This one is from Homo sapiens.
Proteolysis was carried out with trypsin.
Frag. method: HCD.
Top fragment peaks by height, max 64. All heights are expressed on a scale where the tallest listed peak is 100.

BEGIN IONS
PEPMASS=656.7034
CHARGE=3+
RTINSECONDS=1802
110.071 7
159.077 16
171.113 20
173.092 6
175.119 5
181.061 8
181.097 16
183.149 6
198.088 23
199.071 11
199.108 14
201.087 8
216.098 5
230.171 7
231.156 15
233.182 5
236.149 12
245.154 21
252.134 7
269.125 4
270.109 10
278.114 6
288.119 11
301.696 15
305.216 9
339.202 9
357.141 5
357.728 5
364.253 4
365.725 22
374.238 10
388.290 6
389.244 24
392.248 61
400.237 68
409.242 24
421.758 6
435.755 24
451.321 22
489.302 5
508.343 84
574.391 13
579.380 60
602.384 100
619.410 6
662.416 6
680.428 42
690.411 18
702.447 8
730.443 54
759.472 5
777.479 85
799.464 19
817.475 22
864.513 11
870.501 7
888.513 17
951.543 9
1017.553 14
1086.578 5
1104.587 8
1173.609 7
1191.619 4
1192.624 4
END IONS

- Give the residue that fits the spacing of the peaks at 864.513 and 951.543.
  A residue mass of 87.032, that of serine (S), matches the observed gap of 87.030.

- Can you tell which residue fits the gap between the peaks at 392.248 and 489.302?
  The two peaks differ by 97.054; this matches proline (P), residue mass 97.053.

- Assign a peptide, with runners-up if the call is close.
  [TMTpro]-SPLQSAESSPTAGK[TMTpro], probability 0.99

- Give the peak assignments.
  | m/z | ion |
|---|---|
| 602.384 | b3 |
| 777.479 | y5 |
| 508.343 | y2 |
| 392.248 | b1 |
| 579.380 | y3 |
| 730.443 | b4 |
| 680.428 | y4 |
| 389.244 | y5^2+ |
| 198.088 | int(QS-18) |
| 817.475 | b5 |
| 451.321 | y1 |
| 171.113 | int(PT-28) |
| 799.464 | b5-18 |
| 888.513 | b6 |
| 181.097 | int(PT-18) |
| 159.077 | int(SA) |
| 1017.553 | b7 |
| 199.108 | int(PT) |
| 574.391 | a3 |
| 288.119 | int(SAE) |
| 864.513 | y6 |
| 270.109 | int(SAE-18) |
| 305.216 | tag ion |
| 951.543 | y7 |
| 339.202 | int(PLQ) |
| 702.447 | a4 |
| 201.087 | int(AE) |
| 1104.587 | b8 |
| 1173.609 | b9-18 |
| 870.501 | b6-18 |
| 173.092 | int(TA) |
| 662.416 | y4-18 |
| 216.098 | int(QS) |
| 1086.578 | b8-18 |
| 489.302 | b2 |
| 759.472 | y5-18 |
| 1192.624 | b9 M+1 |
| 1191.619 | b9 |
| 364.253 | a1 |

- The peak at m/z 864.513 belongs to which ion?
  m/z 864.513 is identified as y6, representing the last 6 residues (SPTAGK), charge 1+.

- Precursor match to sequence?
  The calculated m/z is 656.7013, so the error is +3.2 ppm.

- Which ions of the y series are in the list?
  y1, y2, y3, y4, y5, y6 and y7.

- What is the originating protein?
  Testis-expressed protein 2 (TEX2, Q8IWB9), residues 794 to 807.